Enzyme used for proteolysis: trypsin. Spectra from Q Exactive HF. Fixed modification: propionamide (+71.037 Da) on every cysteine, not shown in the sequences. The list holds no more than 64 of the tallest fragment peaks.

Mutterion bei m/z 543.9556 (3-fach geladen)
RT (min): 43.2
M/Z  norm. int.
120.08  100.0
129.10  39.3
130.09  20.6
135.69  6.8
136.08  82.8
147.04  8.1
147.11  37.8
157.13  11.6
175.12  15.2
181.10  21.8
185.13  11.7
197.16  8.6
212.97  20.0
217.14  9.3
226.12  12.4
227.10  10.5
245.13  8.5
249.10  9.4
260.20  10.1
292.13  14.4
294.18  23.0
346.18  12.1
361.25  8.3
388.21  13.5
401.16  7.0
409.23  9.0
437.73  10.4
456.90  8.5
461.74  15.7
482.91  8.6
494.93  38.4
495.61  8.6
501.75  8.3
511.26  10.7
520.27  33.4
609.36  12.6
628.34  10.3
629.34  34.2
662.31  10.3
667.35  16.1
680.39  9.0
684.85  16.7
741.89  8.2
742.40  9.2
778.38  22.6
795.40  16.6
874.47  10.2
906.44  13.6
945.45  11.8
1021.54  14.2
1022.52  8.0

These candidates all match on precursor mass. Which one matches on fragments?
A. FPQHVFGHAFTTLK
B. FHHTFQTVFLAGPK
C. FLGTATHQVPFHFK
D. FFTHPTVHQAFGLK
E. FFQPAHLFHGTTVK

Choice A (FPQHVFGHAFTTLK). The counts of b and y ions that match are 12 for A, 2 for B, 4 for C, 3 for D and 2 for E.

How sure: almost certain
Matched peaks:
- 120.08: Imm-F
- 129.10: y1-H2O
- 130.09: y1-NH3
- 147.11: y1
- 217.14: a2
- 245.13: b2
- 260.20: y2
- 361.25: y3
- 409.23: y7^2
- 494.93: y13^3
- 511.26: b9^2
- 609.36: y5
- 629.34: y11^2
- 680.39: y6
- 684.85: y12-NH3^2
- 741.89: y13^2
- 795.40: b7-H2O
- 874.47: y8
- 1021.54: y9